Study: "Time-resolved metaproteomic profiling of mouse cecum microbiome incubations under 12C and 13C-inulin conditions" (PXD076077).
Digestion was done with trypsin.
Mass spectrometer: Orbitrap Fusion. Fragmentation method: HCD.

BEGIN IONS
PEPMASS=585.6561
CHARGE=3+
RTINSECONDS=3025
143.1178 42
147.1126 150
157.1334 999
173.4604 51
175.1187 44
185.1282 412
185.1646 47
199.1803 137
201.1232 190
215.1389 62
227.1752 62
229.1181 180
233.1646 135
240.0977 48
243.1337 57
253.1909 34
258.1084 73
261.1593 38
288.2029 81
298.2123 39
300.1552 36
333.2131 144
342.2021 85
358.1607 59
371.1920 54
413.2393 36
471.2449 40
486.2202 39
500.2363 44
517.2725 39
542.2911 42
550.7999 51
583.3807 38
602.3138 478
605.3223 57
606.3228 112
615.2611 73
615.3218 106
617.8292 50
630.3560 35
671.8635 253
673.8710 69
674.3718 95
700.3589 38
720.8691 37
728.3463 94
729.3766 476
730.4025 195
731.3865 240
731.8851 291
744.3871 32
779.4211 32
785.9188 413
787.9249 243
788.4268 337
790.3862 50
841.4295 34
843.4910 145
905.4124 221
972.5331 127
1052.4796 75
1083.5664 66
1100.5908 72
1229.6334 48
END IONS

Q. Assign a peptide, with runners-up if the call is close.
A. {"ALIDLEQEIKPGDSVK": "99%"}

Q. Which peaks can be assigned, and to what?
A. 147.11 = y1; 157.13 = a2; 185.13 = b2; 199.18 = internal LI-CO; 201.12 = internal ID-CO; 215.14 = internal LE-CO; 227.18 = internal LI; 229.12 = internal ID; 240.10 = internal EQ-H2O; 243.13 = internal LE; 258.11 = internal EQ; 298.21 = b3; 333.21 = y3; 342.20 = internal LID; 358.16 = internal DLE; 371.19 = internal LEQ; 413.24 = b4; 471.24 = internal IDLE; 486.22 = internal DLEQ; 500.24 = internal LEQE; 542.29 = y10-NH3++; 550.80 = y10++; 602.31 = y6; 615.32 = y11++; 671.86 = y12++; 720.87 = y13-NH3++; 729.38 = y13++; 730.40 = y7; 785.92 = y14++; 843.49 = y8; 972.53 = y9; 1083.57 = y10-NH3; 1100.59 = y10; 1229.63 = y11

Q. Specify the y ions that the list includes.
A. y1, y3, y6, y7, y8, y9, y10, y11, y12, y13 and y14.